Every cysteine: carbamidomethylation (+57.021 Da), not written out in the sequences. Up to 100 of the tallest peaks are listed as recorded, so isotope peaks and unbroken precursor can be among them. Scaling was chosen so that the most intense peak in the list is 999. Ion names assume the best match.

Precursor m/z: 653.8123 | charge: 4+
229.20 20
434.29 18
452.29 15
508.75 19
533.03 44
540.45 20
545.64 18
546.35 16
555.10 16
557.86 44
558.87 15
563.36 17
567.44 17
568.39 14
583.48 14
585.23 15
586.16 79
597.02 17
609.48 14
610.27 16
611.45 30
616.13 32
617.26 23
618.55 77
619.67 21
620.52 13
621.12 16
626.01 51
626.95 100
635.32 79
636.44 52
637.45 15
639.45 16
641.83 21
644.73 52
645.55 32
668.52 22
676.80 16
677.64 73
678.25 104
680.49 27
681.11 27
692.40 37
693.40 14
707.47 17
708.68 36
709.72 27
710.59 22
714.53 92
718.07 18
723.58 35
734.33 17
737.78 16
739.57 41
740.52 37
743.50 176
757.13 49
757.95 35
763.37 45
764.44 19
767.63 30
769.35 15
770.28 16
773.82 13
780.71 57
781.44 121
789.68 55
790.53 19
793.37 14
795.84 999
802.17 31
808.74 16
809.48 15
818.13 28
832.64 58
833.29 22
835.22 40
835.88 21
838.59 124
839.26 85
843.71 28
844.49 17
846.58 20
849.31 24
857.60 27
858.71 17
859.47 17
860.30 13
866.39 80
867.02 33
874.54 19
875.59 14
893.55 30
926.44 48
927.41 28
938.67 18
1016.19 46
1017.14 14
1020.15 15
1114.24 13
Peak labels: 795.84 is y19+++; 838.59 is y20+++; 818.13 is y13++
Top hit: VEDETYQLRPMNCPFHVSVYK (prob. 0.95)
Modifications: only the fixed ones
Elemental formula: C116H174N30O35S2
Theoretical neutral mass: 2611.2199 Da
Matched intensity: 26%
Backbone bonds with an ion: 3 of 20
Protein match: threonine--tRNA ligase (CHLRE_10g421600v5, A0A2K3D985)
Position in protein: 308-328
Precursor neutral mass: 2611.220 Da
Residues whose order the peaks leave open: D3-L8, R9-K21

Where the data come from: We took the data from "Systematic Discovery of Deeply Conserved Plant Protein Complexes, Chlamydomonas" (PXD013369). Biological source: Chlamydomonas reinhardtii. Sample conditions: run type: fraction series; material: whole cells; fraction: 50. Enzyme: trypsin. For these spectra the fragmentation method was CID. Fragment masses are of low resolution, good to about 0.5 m/z.